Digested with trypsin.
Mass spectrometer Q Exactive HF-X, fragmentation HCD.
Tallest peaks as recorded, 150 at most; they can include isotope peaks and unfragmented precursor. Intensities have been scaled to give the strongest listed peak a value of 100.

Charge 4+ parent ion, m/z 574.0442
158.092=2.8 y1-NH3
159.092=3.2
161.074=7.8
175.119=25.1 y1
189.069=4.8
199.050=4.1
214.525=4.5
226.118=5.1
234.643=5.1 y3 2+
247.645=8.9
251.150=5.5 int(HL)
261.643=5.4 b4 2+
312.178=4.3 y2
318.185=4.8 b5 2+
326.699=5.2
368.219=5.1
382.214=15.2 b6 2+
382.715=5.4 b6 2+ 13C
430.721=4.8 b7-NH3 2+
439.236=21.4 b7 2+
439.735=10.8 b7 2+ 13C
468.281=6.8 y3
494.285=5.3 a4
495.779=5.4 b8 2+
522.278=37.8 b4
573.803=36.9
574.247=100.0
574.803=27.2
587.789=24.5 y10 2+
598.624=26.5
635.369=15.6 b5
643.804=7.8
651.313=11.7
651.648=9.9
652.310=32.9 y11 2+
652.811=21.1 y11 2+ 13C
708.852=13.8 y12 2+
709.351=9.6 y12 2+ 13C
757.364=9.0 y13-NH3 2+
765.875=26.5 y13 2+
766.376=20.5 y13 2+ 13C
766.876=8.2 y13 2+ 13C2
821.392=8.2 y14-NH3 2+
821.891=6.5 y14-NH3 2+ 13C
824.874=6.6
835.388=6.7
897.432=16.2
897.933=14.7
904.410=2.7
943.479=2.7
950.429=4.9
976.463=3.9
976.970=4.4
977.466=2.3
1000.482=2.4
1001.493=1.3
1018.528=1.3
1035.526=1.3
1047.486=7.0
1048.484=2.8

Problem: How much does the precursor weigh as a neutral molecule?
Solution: (m/z − 1.00728) × 4 = 2292.148 Da.

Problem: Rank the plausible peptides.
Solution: VREHLQNLENSAFTADRHR, probability 0.99